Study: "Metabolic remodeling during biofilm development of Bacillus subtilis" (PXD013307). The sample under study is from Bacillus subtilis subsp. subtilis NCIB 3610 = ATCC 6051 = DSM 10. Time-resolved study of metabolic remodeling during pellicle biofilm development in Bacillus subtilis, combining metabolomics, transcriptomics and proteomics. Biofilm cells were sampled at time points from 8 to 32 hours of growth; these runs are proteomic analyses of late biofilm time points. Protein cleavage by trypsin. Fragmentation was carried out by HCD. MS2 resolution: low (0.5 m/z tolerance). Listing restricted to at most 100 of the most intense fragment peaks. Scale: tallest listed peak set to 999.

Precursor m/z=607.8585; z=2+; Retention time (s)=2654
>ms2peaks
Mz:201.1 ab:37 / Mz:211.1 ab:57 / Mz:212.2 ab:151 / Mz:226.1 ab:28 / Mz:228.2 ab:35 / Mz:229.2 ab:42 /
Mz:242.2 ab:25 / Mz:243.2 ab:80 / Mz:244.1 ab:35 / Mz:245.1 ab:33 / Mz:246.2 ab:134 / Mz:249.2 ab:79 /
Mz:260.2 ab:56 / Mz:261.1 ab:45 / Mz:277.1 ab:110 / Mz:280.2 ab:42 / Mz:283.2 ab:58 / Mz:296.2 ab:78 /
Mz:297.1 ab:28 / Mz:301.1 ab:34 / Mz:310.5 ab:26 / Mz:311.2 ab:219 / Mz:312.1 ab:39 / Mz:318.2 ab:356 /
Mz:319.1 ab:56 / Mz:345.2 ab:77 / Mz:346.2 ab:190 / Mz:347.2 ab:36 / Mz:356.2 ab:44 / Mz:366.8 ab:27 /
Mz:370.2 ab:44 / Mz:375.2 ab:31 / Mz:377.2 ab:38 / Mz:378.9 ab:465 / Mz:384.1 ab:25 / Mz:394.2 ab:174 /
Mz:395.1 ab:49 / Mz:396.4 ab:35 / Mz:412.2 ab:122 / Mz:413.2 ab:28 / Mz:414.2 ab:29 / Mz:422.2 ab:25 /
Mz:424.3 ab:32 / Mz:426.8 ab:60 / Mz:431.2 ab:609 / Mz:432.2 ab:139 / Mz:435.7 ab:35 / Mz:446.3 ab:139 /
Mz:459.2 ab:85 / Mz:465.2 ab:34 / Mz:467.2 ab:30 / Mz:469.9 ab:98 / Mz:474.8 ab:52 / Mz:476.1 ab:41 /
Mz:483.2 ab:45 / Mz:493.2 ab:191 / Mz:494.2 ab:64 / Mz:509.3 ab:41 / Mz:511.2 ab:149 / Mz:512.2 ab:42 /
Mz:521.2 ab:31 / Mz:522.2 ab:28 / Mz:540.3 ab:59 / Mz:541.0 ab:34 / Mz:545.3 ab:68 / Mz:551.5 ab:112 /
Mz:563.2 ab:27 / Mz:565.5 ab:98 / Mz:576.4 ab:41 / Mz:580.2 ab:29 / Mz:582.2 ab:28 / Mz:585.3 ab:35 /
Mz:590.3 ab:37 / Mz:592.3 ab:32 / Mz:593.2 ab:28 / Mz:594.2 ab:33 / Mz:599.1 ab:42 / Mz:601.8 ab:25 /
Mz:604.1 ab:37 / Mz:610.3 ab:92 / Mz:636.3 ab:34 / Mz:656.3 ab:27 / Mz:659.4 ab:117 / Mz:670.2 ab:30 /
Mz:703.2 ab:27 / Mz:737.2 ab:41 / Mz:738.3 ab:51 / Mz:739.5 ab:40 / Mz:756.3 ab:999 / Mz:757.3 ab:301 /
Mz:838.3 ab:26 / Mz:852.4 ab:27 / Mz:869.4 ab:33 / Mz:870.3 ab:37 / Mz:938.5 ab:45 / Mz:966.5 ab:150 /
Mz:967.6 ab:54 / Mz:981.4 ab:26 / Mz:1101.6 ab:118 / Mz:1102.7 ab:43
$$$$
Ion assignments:
- 756.3: y7
- 431.2: a4
- 378.9: y7^2+
- 318.2: a3
- 757.3: y7 13C
- 346.2: b3
- 446.3: y4
- 246.2: y2
- 1101.6: y10
- 659.4: y6
- 551.5: y10^2+
- 277.1: b2
- 469.9: y9^2+
- 459.2: b4
- 249.2: a2
- 345.2: y3
- 545.3: y5
- 938.5: y9
- 1102.7: y10 13C
- 229.2: y2-NH3
- 228.2: y2-H2O
Sequence: LYS[-18.0106]LPNVTVVK (high, 90%)
Modifications: dehydration on S3 | Theoretical neutral mass: 1213.7071 Da | Mass error: -3.8 ppm | Bond coverage: 9 of 10 | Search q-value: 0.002 | Source protein: NADH dehydrogenase (ahpF, P42974) | Location: 392-402 | Neutral mass: 1213.702 Da | Residues the ladder does not order: V10-K11